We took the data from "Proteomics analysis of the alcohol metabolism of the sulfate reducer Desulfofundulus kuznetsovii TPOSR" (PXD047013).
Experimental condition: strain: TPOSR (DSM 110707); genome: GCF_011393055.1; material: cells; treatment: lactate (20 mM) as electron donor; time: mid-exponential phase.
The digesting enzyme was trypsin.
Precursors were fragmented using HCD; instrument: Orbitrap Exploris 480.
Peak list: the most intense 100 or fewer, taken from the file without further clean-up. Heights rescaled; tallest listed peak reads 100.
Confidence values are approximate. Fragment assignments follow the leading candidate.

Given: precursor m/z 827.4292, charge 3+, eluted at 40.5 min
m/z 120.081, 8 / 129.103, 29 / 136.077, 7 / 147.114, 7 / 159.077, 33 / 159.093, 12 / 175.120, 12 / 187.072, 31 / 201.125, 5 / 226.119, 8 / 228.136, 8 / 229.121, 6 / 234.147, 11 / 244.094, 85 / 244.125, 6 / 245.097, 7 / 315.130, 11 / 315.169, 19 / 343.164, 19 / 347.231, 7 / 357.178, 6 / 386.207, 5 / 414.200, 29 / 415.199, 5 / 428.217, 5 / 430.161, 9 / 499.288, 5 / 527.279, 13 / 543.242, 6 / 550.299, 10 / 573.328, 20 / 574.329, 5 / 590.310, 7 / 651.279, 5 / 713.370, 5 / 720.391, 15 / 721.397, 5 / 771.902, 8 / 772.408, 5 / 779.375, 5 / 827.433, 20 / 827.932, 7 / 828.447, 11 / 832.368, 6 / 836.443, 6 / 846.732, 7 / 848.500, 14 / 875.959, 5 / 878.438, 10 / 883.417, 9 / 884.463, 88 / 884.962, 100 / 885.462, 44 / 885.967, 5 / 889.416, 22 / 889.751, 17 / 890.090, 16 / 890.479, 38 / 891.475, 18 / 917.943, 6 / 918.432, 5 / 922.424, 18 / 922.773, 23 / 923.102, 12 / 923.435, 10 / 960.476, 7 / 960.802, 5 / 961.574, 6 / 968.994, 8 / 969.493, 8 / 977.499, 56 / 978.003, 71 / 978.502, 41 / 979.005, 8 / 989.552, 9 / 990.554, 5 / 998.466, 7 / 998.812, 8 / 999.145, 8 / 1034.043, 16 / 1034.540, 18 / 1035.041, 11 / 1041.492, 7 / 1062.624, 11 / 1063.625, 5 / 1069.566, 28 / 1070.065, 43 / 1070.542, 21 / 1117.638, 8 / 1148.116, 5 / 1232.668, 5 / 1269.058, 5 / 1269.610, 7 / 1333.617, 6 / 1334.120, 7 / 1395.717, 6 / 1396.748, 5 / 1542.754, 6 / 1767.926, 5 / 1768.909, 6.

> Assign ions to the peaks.
120.081: F immonium | 136.077: Y immonium | 159.077: a2 | 159.093: W immonium | 175.120: y1 | 187.072: b2 | 201.125: ID-28 internal | 226.119: PQ internal | 228.136: AGV internal | 229.121: ID internal | 244.094: b3 | 245.097: b3 iso1 | 315.169: a4 | 343.164: b4 | 386.207: y3-17 | 414.200: b5 | 499.288: a6 | 527.279: b6 | 550.299: y4 | 651.279: PQFYD internal | 713.370: b7 | 771.902: y12^2+ | 772.408: y12^2+ iso1 | 779.375: PQFYDK internal | 827.433: parent^3+ | 875.959: y14-17^2+ | 884.463: y14^2+ | 884.962: y14^2+ iso1 | 885.462: y14^2+ iso2 | 885.967: y14^2+ iso3 | 890.479: y7 | 891.475: y7 iso1 | 968.994: y15-17^2+ | 969.493: y15-17^2+ iso1 | 977.499: y15^2+ | 978.003: y15^2+ iso1 | 978.502: y15^2+ iso2 | 979.005: y15^2+ iso3 | 989.552: y8 | 990.554: y8 iso1 | 1034.043: y16^2+ | 1034.540: y16^2+ iso1 | 1035.041: y16^2+ iso2 | 1069.566: y17^2+ | 1070.065: y17^2+ iso1 | 1117.638: y9 | 1232.668: y10 | 1395.717: y11 | 1767.926: y14

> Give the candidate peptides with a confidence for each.
DAGVAIWPQFYDKVPKDFIDR
Chance of being right: 99%

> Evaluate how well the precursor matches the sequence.
m/z calculated: 827.4251. Resulting error: +4.9 ppm.

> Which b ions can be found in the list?
b2, b3, b4, b5, b6 and b7.